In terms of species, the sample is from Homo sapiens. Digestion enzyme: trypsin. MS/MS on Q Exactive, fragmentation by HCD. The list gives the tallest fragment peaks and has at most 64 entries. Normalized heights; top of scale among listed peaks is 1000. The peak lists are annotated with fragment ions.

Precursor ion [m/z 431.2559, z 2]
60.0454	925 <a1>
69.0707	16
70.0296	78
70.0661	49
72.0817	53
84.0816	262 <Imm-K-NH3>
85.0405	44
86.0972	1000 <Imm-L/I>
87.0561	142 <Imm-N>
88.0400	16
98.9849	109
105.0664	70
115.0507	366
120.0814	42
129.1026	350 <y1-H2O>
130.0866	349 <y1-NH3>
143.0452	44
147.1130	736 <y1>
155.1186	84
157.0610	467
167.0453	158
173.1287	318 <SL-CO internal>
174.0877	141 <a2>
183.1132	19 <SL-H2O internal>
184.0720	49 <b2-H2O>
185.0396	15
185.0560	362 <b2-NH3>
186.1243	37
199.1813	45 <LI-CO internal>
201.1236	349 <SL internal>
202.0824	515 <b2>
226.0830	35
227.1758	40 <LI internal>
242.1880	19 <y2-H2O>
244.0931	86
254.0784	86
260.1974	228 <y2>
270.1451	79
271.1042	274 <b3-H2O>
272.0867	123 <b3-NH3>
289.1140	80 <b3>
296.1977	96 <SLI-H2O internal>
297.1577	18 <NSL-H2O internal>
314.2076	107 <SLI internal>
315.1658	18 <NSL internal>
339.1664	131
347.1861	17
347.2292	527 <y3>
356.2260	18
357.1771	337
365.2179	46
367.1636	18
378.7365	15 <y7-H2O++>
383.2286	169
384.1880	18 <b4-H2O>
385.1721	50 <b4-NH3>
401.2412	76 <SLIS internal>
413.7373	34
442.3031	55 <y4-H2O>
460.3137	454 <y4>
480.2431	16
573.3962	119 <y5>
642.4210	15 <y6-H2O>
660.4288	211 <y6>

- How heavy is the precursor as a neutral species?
  Neutral mass: 860.497 Da; formula: (m/z − 1.00728) × 2.

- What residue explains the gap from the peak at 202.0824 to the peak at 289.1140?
  Taking the difference yields 87.0316, in agreement with serine (S), residue mass 87.0320.

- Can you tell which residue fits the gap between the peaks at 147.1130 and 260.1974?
  The gap is 113.0844, which matches leucine or isoleucine (L/I), residue mass 113.0841.

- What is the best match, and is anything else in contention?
  - SNSLISIK: 99%

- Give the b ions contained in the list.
  b2 and b3.